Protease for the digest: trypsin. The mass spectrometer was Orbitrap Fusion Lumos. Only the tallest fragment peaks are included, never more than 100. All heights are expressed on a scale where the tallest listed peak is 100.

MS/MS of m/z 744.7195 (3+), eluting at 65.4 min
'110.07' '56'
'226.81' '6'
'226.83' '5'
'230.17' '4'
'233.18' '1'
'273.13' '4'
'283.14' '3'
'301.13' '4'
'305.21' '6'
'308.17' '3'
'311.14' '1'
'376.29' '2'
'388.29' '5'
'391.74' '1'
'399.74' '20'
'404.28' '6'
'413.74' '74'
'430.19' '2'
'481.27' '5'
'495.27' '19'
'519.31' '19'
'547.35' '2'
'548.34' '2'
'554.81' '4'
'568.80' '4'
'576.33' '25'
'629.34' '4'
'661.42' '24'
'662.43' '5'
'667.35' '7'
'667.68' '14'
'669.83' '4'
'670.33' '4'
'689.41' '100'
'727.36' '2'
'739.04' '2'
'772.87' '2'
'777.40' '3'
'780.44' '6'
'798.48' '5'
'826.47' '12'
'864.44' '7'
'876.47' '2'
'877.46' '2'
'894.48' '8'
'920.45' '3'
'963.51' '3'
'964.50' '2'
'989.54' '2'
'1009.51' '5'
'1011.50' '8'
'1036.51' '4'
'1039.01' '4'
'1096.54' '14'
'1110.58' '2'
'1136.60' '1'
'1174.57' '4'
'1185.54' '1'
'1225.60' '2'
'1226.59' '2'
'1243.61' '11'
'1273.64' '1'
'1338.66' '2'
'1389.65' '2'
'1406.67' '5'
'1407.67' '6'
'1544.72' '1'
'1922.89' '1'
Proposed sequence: [TMTpro]-VDGLHYFSDNK[TMTpro]DVD
Certainty: secure
PTMs: a TMTpro tag on the N-terminus and a TMTpro tag on K11
Chemical formula: C87[13C]14H152N20[15N]4O32
Share of listed intensity explained: 78%
Cleavages seen: 10 of 13
Measured neutral mass: 2231.137 Da
Order not fixed by the main ion series: K11-D14
Assignments: 780.44: y4 | 894.48: y5 +N | 1009.51: y6 +D | 1096.54: y7 +S | 1243.61: y8 +F | 1406.67: y9 +Y | 404.28: b1 +[TMTpro]-V | 519.31: b2 +D | 576.33: b3 +G | 689.41: b4 +L | 826.47: b5 +H | 413.74: b5++ | 989.54: b6 +Y | 495.27: b6++ | 1136.60: b7 +F | 568.80: b7++ | 1338.66: b9 +SD | 669.83: b9++ | 876.47: y5-H2O | 877.46: y5-NH3 | 1225.60: y8-H2O | 1226.59: y8-NH3 | 1389.65: y9-NH3 | 376.29: a1 | 548.34: a3 | 661.42: a4 | 798.48: a5 | 739.04: parent-NH3+++ | 273.13: HY-CO internal | 283.14: YF-CO internal | 301.13: HY internal | 308.17: GLH internal | 311.14: YF internal | 547.35: NK[TMTpro] internal | 777.40: DNK[TMTpro]D internal | 110.07: H immonium | 305.21: intact tag | 670.33: b9++ isotope | 1407.67: y9 isotope